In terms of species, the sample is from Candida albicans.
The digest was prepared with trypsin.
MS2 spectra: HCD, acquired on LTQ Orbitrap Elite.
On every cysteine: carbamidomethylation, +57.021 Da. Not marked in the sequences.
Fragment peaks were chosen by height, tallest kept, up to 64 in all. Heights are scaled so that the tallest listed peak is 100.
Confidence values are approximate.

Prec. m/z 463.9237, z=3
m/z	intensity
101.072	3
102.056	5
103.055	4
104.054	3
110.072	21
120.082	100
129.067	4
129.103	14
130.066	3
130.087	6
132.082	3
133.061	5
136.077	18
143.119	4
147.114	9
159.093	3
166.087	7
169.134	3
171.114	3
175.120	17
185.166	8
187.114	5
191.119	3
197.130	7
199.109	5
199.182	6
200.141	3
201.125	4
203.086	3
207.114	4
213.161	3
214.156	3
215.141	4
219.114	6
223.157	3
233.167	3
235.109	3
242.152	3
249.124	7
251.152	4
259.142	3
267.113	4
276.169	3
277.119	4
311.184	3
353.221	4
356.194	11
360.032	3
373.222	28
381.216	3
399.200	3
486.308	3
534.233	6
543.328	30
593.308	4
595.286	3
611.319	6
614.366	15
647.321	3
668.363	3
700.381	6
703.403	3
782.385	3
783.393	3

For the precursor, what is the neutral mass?
The m/z less the proton mass (1.00728), all multiplied by 3, is 1388.749 Da.

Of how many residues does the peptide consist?
The peptide has 14 residues.

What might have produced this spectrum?
1) QLGVSGSFAGLPTR [almost certain]

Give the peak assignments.
101.072 [a1], 120.082 [imm F], 129.067 [internal AG], 143.119 [internal LG-CO], 171.114 [internal LG], 175.120 [y1], 187.114 [y3^2], 191.119 [internal FA-CO], 199.109 [internal PT], 207.114 [internal SF-CO], 214.156 [a2], 219.114 [internal FA], 235.109 [internal SF], 242.152 [b2], 259.142 [y2-NH3], 276.169 [y2], 356.194 [y3-NH3], 373.222 [y3], 486.308 [y4], 543.328 [y5], 611.319 [b7-H2O], 614.366 [y6]